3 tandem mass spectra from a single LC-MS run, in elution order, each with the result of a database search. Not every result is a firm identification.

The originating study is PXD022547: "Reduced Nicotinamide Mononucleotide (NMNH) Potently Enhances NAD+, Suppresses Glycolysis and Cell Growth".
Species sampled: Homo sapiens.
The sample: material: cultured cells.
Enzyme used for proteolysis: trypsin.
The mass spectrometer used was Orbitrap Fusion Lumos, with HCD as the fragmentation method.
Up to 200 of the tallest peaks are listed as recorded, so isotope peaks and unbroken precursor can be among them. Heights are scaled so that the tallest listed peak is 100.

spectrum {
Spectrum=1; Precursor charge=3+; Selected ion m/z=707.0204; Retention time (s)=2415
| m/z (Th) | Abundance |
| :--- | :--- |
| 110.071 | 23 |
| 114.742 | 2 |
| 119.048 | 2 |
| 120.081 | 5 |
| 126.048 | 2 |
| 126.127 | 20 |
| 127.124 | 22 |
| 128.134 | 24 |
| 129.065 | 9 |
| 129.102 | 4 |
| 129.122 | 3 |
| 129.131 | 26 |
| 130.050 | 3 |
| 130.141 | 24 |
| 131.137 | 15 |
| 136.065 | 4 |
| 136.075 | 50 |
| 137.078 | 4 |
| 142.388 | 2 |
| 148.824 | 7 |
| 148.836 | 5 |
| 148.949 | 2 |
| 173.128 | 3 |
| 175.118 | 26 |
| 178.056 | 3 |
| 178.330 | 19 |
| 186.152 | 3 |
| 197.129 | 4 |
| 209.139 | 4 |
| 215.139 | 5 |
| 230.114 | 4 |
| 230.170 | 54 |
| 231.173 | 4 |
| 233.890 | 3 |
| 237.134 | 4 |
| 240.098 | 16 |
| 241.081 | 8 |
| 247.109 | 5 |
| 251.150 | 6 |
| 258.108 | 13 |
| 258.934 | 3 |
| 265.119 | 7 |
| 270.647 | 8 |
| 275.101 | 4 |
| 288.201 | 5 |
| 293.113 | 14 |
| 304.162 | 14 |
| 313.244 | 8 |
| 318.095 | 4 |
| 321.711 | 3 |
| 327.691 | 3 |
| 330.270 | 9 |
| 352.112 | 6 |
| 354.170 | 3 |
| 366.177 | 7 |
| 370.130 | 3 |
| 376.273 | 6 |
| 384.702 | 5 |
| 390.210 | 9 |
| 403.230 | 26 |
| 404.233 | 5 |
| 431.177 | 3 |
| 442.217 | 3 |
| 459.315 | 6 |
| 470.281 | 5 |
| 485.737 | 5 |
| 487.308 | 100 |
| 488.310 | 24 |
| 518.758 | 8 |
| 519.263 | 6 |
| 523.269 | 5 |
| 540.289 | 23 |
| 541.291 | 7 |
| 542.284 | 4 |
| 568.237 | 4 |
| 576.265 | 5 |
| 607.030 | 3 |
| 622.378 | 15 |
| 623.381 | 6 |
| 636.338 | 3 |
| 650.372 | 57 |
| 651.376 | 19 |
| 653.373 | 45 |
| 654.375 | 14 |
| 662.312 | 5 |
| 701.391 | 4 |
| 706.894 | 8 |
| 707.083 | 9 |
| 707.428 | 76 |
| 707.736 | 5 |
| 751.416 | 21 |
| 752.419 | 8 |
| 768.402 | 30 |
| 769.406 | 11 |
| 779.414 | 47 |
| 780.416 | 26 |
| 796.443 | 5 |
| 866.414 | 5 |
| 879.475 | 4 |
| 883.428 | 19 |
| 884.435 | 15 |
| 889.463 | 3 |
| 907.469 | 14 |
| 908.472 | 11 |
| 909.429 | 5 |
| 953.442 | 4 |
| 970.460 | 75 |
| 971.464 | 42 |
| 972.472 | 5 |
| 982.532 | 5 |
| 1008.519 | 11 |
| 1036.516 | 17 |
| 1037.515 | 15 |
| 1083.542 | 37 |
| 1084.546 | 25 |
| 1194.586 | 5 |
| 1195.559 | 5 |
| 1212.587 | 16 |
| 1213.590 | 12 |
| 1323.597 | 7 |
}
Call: K[TMT6plex]EYEQELSDDLHVER
Chance of being right: 98%
Other contenders: nothing close
Identified fragments: b2 487.308 | y8 970.460 | b3 650.372 | whole tag 230.170 | immonium Y 136.075 | b4 779.414 | y5 653.373 | y8 iso1 971.464 | y9 1083.542 | y6 768.402 | b4 iso1 780.416 | y1 175.118 | y3 403.230 | reporter 129.131 | y9 iso1 1084.546 | reporter 130.141 | b2 iso1 488.310 | reporter 128.134 | y4 540.289 | immonium H 110.071 | reporter 127.124 | a4 751.416 | reporter 126.127 | y7 883.428 | b3 iso1 651.376 | b6 1036.516 | y10 1212.587 | int EQ-H2O 240.098 | a3 622.378 | b6 iso1 1037.515 | y7 iso1 884.435 | reporter 131.137 | int EY 293.113 | y2 304.162 | y5 iso1 654.375 | b5 907.469 | int EQ 258.108 | y10 iso1 1213.590 | a6 1008.519 | b5 iso1 908.472 | y6 iso1 769.406 | a1 330.270 | b4^2 390.210 | y4^2 270.647 | a4 iso1 752.419 | b6^2 518.758 | int EY-CO 265.119 | y4 iso1 541.291 | int DLH 366.177 | b6^2 iso1 519.263 | a3 iso1 623.381 | int LH 251.150 | a2 459.315 | y10-NH3 1195.559 | y6^2 384.702 | b2-NH3 470.281 | y10-H2O 1194.586 | y11-NH3^2 662.312 | y8 iso2 972.472 | y8^2 485.737 | y3 iso1 404.233 | y8-NH3 953.442 | immonium Y iso1 137.078 | int EY-H2O 275.101 | int SDD 318.095 | int HV 237.134 | int HV-CO 209.139 | int EQ-CO 230.114 | a5 879.475 | whole tag iso1 231.173 | y7^2 442.217 | int LSDD 431.177 | b5-H2O 889.463

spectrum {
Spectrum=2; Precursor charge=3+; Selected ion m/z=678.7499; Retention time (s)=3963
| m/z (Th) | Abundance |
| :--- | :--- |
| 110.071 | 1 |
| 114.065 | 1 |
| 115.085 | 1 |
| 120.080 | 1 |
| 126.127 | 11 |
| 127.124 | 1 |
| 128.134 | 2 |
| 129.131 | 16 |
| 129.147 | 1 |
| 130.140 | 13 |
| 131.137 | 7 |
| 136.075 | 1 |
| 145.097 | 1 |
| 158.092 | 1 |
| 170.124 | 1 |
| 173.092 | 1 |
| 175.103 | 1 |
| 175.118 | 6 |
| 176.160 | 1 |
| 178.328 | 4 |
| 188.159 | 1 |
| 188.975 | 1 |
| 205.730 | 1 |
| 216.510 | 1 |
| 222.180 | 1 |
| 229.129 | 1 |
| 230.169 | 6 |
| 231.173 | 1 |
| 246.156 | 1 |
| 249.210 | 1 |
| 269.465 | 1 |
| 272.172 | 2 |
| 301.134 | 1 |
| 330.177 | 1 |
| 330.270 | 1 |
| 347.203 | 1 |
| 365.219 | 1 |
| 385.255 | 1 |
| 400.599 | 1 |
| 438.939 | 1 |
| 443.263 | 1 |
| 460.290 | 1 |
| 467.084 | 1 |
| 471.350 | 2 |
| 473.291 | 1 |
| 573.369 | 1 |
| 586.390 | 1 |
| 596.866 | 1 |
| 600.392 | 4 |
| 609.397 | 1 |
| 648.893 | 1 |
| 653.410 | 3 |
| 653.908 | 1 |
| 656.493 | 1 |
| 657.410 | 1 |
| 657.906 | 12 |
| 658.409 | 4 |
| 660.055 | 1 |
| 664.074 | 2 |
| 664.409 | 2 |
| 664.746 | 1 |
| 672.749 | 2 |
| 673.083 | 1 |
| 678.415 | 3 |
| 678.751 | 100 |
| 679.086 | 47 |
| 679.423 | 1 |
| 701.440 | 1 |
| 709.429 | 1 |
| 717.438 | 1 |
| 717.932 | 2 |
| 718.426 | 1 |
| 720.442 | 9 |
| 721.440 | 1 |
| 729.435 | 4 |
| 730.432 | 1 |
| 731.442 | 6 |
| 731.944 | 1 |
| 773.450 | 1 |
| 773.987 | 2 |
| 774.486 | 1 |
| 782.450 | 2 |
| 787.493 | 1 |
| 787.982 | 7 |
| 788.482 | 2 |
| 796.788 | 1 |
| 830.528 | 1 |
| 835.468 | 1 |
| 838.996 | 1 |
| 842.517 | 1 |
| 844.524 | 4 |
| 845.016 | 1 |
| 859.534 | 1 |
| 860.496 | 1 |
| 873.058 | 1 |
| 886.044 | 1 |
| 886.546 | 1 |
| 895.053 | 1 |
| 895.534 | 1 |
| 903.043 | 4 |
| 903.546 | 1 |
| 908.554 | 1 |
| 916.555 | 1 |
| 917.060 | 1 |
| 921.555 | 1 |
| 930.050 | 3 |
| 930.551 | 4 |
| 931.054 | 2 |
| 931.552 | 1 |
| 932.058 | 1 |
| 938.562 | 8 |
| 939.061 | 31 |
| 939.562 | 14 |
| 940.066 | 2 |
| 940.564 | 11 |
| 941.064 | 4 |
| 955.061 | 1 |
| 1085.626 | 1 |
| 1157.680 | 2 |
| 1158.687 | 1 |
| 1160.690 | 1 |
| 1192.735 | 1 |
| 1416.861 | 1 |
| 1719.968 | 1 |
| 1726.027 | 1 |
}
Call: K[TMT6plex]IEEIK[TMT6plex]DFLLTAR
Chance of being right: 55%
Other contenders: [TMT6plex]-KIEEIK[TMT6plex]DFLLTAR (prob. 45%)
Localization is not certain.
Identified fragments (first sequence): precursor^3 678.751 | precursor^3 iso1 679.086 | reporter 129.131 | reporter 130.140 | b7^2 657.906 | reporter 126.127 | y6 720.442 | reporter 131.137 | b9^2 787.982 | b8^2 731.442 | whole tag 230.169 | y1 175.118 | b3 600.392 | b4 729.435 | b10^2 844.524 | b7^2 iso1 658.409 | y9^2 653.410 | precursor-H2O^3 672.749 | reporter 128.134 | b9^2 iso1 788.482 | y10^2 717.932 | b2 471.350 | y11^2 782.450 | precursor^3 iso2 679.423 | y7 835.468 | b11-H2O^2 886.044 | y6 iso1 721.440 | b11^2 895.053 | b5 842.517 | b8^2 iso1 731.944 | y8^2 596.866 | precursor-H2O^3 iso1 673.083 | y3-NH3 330.177 | y1-NH3 158.092 | reporter 127.124 | b12-H2O^2 921.555 | immonium F 120.080 | y2 246.156 | b11-H2O^2 iso1 886.546 | y3 347.203 | y4 460.290 | y5 573.369 | y2-NH3 229.129 | y12^2 838.996 | y9^2 iso1 653.908 | y4-NH3 443.263 | b4 iso1 730.432 | a4 701.440 | y8 1192.735 | y11-H2O^2 773.450 | a1 330.270 | b4^2 365.219 | int K[TMT6plex]D 473.291 | b7-H2O^2 648.893 | y10-H2O 1416.861 | whole tag iso1 231.173 | int TA-CO 145.097 | int TA 173.092

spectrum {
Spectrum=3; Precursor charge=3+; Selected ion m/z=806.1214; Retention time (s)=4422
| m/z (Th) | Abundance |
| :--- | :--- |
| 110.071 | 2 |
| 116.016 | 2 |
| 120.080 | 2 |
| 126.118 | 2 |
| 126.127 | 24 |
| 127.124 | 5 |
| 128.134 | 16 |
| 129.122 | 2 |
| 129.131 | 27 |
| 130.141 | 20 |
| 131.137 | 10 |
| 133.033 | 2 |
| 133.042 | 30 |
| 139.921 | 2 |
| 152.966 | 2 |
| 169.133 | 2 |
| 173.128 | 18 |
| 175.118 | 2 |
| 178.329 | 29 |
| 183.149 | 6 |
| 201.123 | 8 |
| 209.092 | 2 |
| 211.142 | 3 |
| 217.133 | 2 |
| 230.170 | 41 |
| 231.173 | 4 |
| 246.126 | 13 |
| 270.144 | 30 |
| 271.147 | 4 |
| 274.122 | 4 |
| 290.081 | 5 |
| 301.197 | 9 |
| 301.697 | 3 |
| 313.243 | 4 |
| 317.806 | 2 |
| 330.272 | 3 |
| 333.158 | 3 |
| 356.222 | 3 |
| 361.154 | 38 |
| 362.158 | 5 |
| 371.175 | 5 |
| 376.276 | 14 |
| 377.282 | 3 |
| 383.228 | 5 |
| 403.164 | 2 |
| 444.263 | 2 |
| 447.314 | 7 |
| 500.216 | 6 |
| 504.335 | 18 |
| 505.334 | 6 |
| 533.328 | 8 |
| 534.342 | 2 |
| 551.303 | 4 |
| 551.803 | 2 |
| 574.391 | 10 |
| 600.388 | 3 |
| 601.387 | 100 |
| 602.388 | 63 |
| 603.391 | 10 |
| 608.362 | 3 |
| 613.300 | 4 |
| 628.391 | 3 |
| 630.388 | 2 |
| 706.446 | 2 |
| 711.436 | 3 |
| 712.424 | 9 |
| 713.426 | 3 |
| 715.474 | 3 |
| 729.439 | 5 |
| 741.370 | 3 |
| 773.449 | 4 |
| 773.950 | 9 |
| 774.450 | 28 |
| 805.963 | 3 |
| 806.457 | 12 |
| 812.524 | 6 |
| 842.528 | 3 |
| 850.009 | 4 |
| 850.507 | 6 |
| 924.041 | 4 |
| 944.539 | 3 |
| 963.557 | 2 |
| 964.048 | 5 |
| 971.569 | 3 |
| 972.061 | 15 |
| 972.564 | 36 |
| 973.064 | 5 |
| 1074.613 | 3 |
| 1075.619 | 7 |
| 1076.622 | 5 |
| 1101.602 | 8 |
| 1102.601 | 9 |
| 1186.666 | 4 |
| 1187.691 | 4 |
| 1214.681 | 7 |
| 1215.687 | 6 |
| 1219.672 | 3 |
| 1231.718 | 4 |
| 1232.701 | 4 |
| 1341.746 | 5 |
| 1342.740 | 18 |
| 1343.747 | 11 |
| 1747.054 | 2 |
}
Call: SLC[Carbamidomethyl]IPFK[TMT6plex]PLC[Carbamidomethyl]ELQPGAK[TMT6plex]
Chance of being right: 99%
Other contenders: nothing close
Identified fragments: y4 601.387 | int PFK[TMT6plex] 602.388 | whole tag 230.170 | b3 361.154 | immonium C(cam) 133.042 | reporter 129.131 | reporter 126.127 | reporter 130.141 | a2 173.128 | y3 504.335 | reporter 128.134 | y13^2 972.061 | y1 376.276 | int PFK[TMT6plex] iso1 603.391 | reporter 131.137 | y5-NH3 712.424 | y4^2 301.197 | b2 201.123 | y2 447.314 | b7 1075.619 | int PFK[TMT6plex]PL 812.524 | y11^2 iso1 850.507 | y3 iso1 505.334 | int PLC[Carbamidomethyl]E 500.216 | y5 729.439 | b3 iso1 362.158 | reporter 127.124 | y10 1341.746 | int C[Carbamidomethyl]IP 371.175 | b7 iso1 1076.622 | y11^2 850.009 | whole tag iso1 231.173 | int PLC[Carbamidomethyl]EL 613.300 | a3 333.158 | y4^2 iso1 301.697 | y5-NH3 iso1 713.426 | y6 842.528 | y7 971.569 | y1 iso1 377.282 | int IPFK[TMT6plex] 715.474 | int LC[Carbamidomethyl]E 403.164 | reporter 126.118 | y13-NH3^2 963.557 | immonium F 120.080